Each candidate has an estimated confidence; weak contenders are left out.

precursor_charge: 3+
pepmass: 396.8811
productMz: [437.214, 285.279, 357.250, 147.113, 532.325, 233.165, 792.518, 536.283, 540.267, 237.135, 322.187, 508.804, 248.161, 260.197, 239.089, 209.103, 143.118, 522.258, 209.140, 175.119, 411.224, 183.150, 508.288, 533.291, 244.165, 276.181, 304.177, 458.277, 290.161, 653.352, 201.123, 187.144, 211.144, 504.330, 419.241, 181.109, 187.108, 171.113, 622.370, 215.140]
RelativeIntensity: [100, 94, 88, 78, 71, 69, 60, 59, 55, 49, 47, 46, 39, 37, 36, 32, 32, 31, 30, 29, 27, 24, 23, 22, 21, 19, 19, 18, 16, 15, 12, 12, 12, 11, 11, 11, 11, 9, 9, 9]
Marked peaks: y(1) = 147.113, a(2) = 209.140, b(2) = 237.135, y(2) = 248.161, b(3)-H2O = 290.161, y(3) = 411.224, b(4) = 437.214, a(5) = 508.288, y(4)-H2O = 522.258, b(5) = 536.283, y(4) = 540.267, y(5) = 653.352
Ranked matches:
1) HVAEVLEYTK (0.99)
PTMs: none; Chemical formula: C54H85N13O17; Precursor mass error: +2.4 ppm; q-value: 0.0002; Protein match: Eukaryotic translation initiation factor 2 subunit 1 (Eif2s1, Q6ZWX6); Position in protein: 114-123

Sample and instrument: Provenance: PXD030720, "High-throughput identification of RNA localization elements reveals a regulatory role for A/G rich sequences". Derived from Mus musculus. Conditions of this sample: material: RNA pull-down eluate from differentiated neuronal cell lysate; extract: desthiobiotinylated RNA affinity purification. The digesting enzyme was trypsin. MS instrument: Q Exactive HF. These are deconvoluted peaks, so an ion of higher charge, the precursor included, can appear at its 1+ m/z.